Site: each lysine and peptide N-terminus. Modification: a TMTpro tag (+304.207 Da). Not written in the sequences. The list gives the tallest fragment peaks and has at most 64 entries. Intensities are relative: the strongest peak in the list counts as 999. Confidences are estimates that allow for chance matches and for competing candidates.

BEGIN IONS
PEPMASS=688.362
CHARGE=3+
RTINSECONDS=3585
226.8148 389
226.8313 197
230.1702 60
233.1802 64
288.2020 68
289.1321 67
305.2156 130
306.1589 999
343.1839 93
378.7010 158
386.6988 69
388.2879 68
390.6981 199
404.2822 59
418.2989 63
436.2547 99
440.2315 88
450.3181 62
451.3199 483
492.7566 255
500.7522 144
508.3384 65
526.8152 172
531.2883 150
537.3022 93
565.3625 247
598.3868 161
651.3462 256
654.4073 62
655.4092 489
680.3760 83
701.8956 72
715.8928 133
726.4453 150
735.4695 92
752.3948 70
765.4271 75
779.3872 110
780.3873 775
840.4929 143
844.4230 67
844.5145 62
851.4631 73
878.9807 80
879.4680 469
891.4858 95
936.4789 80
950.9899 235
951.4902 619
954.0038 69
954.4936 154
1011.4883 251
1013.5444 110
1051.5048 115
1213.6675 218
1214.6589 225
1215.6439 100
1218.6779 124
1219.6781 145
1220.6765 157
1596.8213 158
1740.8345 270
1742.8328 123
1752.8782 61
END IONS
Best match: MTNEVGDTANAGFK - 0.99
Calculated monoisotopic mass: 2062.0650 Da; Intensity explained: 27%; Protein match: Putative membrane protein (yvqG, Q6MHB4); Location: 217-230; Order taken from the database: V5-G6, T8-A9
Peak annotations:
cleaved tag	305.22
b1	436.25
y1	451.32
b2	537.30
y2	598.39
b3	651.35
y3	655.41
y4	726.45
a4	752.39
b4	780.39
y5	840.49
b6	936.48
b7	1051.50

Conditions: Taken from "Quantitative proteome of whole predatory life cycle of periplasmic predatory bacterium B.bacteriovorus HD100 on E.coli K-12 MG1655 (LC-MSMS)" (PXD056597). This one is from Bdellovibrio bacteriovorus HD100. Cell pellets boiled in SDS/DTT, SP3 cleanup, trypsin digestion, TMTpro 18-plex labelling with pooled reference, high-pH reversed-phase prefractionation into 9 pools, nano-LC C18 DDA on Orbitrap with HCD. Sample details: strain: HD100 and K-12 MG1655; material: cell pellet; genotype: wild type; medium: Ca/HEPES buffer. The proteins had been digested by trypsin. Mass spectrometer: Orbitrap Fusion Lumos.